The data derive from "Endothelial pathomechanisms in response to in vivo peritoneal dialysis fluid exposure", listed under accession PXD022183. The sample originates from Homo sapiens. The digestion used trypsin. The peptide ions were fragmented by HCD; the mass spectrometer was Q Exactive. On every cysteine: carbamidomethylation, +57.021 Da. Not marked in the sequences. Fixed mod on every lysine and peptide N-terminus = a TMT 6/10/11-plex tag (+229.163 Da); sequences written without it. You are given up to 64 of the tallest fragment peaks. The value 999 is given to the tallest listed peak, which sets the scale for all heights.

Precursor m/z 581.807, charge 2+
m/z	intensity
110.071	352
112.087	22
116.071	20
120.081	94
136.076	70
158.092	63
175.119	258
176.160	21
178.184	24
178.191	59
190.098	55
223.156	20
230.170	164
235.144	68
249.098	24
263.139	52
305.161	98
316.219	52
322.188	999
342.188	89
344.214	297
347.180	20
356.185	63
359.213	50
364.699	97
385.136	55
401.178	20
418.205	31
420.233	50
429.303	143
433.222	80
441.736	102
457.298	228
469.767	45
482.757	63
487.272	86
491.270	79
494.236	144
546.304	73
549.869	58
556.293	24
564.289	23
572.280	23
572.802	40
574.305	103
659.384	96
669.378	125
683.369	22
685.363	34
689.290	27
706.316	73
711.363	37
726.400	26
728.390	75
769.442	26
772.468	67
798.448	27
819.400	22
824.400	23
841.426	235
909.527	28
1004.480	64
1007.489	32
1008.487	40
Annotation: 175.119 is y1, 322.188 is y2, 494.236 is y4, 706.316 is y6, 819.400 is y7, 344.214 is b1, 457.298 is b2, 669.378 is b4, 726.400 is b5, 841.426 is b6, 158.092 is y1-NH3, 305.161 is y2-NH3, 689.290 is y6-NH3, 824.400 is b6-NH3, 316.219 is a1, 429.303 is a2, 572.802 is parent-H2O²⁺, 385.136 is internal PN[+0.9840]GD, 112.087 is imm. R-NH3, 120.081 is imm. F, 230.170 is cleaved tag
Peptide call: NLPN[+0.9840]GDFR
Estimated probability: 0.99
Runners-up: nothing close
Modified residues: deamidation on N4 | Molecular formula: C48[13C]4H80N13[15N]O16 | Intensity explained: 56% | Species: Homo sapiens | Measured neutral mass: 1161.599 Da | Residues whose order the peaks leave open: P3-N4